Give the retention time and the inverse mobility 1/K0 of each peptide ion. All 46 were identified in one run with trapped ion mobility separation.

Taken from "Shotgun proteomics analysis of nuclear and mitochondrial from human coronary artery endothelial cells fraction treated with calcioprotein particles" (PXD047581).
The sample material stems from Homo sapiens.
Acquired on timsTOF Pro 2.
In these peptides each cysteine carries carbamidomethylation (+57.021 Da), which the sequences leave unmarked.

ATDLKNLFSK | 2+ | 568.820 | 23.3 min | 0.896
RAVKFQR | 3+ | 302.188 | 7.4 min | 0.683
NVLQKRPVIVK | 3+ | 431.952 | 11.8 min | 0.790
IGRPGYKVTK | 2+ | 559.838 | 8.2 min | 0.891
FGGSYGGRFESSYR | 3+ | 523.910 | 17.0 min | 0.780
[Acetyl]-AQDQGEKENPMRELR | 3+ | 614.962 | 16.7 min | 0.878
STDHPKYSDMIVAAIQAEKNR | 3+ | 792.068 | 30.9 min | 1.047
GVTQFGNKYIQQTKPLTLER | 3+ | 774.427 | 27.0 min | 0.998
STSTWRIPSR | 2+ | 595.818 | 15.3 min | 0.895
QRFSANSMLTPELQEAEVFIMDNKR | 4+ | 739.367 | 42.1 min | 0.913
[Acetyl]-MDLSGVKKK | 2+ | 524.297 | 13.0 min | 0.861
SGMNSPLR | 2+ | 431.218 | 11.8 min | 0.770
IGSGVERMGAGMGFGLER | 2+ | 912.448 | 30.6 min | 1.122
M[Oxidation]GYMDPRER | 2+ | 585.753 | 9.6 min | 0.885
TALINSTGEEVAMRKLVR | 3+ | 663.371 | 27.6 min | 0.904
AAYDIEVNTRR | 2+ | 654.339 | 14.5 min | 0.988
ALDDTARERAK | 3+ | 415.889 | 7.8 min | 0.726
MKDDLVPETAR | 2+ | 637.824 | 15.0 min | 0.934
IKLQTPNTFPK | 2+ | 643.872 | 21.6 min | 0.942
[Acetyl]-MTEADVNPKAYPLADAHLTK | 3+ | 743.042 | 34.2 min | 1.018
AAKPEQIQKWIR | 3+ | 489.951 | 16.4 min | 0.799
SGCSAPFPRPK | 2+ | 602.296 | 11.5 min | 0.908
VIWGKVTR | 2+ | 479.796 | 13.9 min | 0.827
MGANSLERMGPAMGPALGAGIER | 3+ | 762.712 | 34.9 min | 0.934
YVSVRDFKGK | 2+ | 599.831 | 10.5 min | 0.879
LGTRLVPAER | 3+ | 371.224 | 13.6 min | 0.714
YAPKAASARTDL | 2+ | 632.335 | 10.7 min | 0.950
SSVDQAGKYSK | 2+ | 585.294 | 7.7 min | 0.928
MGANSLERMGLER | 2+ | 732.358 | 21.5 min | 1.006
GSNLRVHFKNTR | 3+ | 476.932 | 8.3 min | 0.806
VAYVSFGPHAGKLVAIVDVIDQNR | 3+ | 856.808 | 44.5 min | 1.107
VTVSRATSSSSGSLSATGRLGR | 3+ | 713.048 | 13.6 min | 1.018
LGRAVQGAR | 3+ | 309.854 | 7.4 min | 0.685
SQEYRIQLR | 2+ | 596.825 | 15.0 min | 0.907
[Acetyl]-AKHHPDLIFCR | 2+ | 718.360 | 16.3 min | 0.983
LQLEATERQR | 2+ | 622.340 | 10.7 min | 0.950
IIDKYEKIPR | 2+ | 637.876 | 12.6 min | 0.952
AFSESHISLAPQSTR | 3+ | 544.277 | 19.7 min | 0.799
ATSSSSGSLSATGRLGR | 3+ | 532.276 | 11.2 min | 0.836
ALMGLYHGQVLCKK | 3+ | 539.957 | 20.7 min | 0.818
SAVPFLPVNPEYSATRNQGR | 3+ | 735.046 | 34.9 min | 0.958
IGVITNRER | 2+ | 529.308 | 9.6 min | 0.884
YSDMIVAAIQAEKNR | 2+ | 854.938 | 31.3 min | 1.175
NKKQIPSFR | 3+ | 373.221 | 8.8 min | 0.724
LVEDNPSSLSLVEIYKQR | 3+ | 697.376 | 36.7 min | 0.977
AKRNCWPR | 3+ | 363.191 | 7.4 min | 0.696